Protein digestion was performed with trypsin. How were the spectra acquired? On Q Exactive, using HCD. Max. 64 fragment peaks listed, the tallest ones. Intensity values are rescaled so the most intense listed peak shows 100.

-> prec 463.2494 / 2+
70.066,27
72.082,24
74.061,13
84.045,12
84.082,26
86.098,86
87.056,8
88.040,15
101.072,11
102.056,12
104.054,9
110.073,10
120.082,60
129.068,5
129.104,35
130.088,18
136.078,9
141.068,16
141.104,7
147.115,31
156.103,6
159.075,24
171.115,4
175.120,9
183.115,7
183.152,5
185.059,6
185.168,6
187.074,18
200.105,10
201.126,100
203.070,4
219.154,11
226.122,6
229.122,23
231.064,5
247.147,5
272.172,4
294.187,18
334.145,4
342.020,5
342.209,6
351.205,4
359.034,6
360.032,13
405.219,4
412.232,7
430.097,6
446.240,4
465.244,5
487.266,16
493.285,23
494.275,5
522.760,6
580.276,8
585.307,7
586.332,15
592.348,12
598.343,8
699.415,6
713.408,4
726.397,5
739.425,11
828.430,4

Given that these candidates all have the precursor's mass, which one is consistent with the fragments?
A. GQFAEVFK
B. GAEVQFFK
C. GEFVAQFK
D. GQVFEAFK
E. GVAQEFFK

GEFVAQFK (C). The b and y ions that match come to 2 for A, 3 for B, 7 for C, 2 for D and 2 for E.

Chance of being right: 98%
Explained peaks:
y1 147.115
y2 294.187
y4 493.285
y4 2+ 247.147
y5 592.348
y6 739.425
b2 187.074
b3 334.145
y1-H2O 129.104
y1-NH3 130.088
y3-NH3 405.219
imm. V 72.082
imm. E-H2O 84.045
imm. K-NH3 84.082
imm. Q 101.072
imm. E 102.056
imm. F 120.082